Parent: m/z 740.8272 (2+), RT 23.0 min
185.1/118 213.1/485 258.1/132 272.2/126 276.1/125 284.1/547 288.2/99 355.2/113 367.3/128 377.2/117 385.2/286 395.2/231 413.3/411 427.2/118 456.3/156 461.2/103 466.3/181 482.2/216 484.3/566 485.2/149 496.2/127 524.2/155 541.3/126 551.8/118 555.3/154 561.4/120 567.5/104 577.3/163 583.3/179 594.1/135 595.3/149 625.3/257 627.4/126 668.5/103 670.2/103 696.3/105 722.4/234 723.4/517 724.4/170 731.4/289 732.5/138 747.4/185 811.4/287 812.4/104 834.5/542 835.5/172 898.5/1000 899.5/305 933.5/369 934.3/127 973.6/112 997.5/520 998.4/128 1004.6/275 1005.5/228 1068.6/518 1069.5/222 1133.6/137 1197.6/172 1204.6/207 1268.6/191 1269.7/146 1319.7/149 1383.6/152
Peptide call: PDAEAVSGETM[Oxidation]TEK (prob. 99%)
Chemical formula: C59H97N15O27S
Theoretical neutral mass: 1479.6399 Da
Precursor mass error: -0.0 ppm
Matched intensity: 56%
Bonds covered: 11 of 13
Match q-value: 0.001
Measured neutral mass: 1479.640 Da
Peptide ends: one end was not made by the enzyme
Order taken from the database: G8-E9, E13-K14
Annotation:
185.1/118 [a2+] 213.1/485 [b2+] 258.1/132 [?] 272.2/126 [?] 276.1/125 [y2+] 284.1/547 [b3+] 288.2/99 [?] 355.2/113 [?] 367.3/128 [?] 377.2/117 [y3+] 385.2/286 [a4+] 395.2/231 [b4-H2O+] 413.3/411 [b4+] 427.2/118 [?] 456.3/156 [a5+] 461.2/103 [?] 466.3/181 [b5-H2O+] 482.2/216 [?] 484.3/566 [b5+] 485.2/149 [b5+ iso1] 496.2/127 [?] 524.2/155 [y4+] 541.3/126 [?] 551.8/118 [?] 555.3/154 [a6+] 561.4/120 [?] 567.5/104 [?] 577.3/163 [?] 583.3/179 [b6+] 594.1/135 [?] 595.3/149 [?] 625.3/257 [y5+] 627.4/126 [?] 668.5/103 [?] 670.2/103 [b7+] 696.3/105 [?] 722.4/234 [?] 723.4/517 [?] 724.4/170 [?] 731.4/289 [?] 732.5/138 [?] 747.4/185 [?] 811.4/287 [y7+] 812.4/104 [y7+ iso1] 834.5/542 [?] 835.5/172 [?] 898.5/1000 [y8+] 899.5/305 [y8+ iso1] 933.5/369 [?] 934.3/127 [?] 973.6/112 [?] 997.5/520 [y9+] 998.4/128 [y9+ iso1] 1004.6/275 [?] 1005.5/228 [?] 1068.6/518 [y10+] 1069.5/222 [y10+ iso1] 1133.6/137 [?] 1197.6/172 [y11+] 1204.6/207 [?] 1268.6/191 [y12+] 1269.7/146 [y12+ iso1] 1319.7/149 [?] 1383.6/152 [y13+]

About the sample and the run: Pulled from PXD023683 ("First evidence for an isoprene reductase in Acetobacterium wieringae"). Conditions of this sample: organism: enrichment culture (Acetobacterium wieringae and Comamonas sp.); material: cells; medium: H2/bicarbonate minimal medium; treatment: no isoprene; time: 10 days. For digestion, trypsin was used. The spectra come from Orbitrap Fusion Lumos, and fragmentation was by HCD. The fragment scans are low resolution (about ±0.5 m/z).